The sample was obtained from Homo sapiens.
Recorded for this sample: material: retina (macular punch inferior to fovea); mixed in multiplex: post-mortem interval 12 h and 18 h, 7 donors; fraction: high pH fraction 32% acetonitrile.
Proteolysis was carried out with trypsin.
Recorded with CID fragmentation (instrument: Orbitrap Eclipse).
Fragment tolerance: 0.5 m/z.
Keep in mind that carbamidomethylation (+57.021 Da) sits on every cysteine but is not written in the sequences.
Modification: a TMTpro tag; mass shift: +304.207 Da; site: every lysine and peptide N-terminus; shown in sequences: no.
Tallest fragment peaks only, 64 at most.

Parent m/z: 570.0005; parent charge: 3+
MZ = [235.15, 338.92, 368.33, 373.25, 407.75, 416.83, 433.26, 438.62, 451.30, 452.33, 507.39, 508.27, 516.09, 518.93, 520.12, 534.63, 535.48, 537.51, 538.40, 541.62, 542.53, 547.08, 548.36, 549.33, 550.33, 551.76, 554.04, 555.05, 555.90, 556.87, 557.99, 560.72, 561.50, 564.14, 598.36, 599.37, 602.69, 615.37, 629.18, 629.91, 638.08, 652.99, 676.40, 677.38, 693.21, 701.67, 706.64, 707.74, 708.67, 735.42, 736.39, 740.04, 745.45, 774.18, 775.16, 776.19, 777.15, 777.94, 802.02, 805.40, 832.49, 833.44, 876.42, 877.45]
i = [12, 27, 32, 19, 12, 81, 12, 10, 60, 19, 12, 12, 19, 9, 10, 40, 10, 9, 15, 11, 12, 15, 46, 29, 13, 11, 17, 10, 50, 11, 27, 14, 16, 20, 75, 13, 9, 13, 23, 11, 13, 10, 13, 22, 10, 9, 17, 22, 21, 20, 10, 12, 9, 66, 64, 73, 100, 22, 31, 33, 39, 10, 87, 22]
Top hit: QMLQAPHFK
Est. probability: 0.99
PTMs: only the fixed ones; Matched intensity: 35%; Bonds covered: 7 of 8; Taxon: Homo sapiens; Measured neutral mass: 1706.980 Da
Fragment annotation: y3++ (368.33) | y4++ (416.83) | b1 (433.26) | y1 (451.30) | b7++ (555.90) | y2 (598.36) | y2 M+1 (599.37) | b3 (677.38) | y3 (735.42) | y3 M+1 (736.39) | b4 (805.40) | y4 (832.49) | y4 M+1 (833.44) | b5 (876.42) | b5 M+1 (877.45)